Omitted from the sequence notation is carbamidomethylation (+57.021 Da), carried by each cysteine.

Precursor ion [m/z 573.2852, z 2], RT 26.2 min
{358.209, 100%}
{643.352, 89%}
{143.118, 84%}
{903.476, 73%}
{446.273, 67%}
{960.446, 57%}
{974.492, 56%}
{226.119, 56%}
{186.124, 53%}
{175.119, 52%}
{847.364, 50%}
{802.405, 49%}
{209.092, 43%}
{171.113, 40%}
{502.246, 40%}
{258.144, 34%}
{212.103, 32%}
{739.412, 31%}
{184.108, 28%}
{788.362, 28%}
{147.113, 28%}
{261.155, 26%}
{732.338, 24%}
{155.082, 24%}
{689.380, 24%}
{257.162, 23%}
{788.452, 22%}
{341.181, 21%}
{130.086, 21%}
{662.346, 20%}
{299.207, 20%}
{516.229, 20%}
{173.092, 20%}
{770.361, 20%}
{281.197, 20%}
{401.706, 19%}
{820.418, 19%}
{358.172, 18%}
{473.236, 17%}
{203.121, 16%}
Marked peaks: 147.113 y1 +K; 261.155 y2 +N; 358.209 y3 +P; 473.236 y4 +D; 732.338 y6 +MQ; 847.364 y7 +D; 960.446 y8 +L; 186.124 b2 +GK; 299.207 b3 +L; 788.362 b7; 130.086 y1-NH3; 341.181 y3-NH3; 281.197 b3-H2O
Proposed sequence: GKLDMQDPNK 0.99
Mods: none
Error: +1.0 ppm
Explained intensity: 31%
Bond coverage: 7 of 9
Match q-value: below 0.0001
From protein: glutamate--tRNA ligase (KK1_003859, A0A151SRX7)
Position in protein: 364-373
Protein's organism: Cajanus cajan
Precursor neutral mass: 1144.556 Da

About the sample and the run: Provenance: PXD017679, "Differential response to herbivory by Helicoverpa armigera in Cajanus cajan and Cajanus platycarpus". The sample under study is from Cajanus cajan. Recorded for this sample: material: leaf. Digested with trypsin. MS/MS acquired on Q Exactive HF.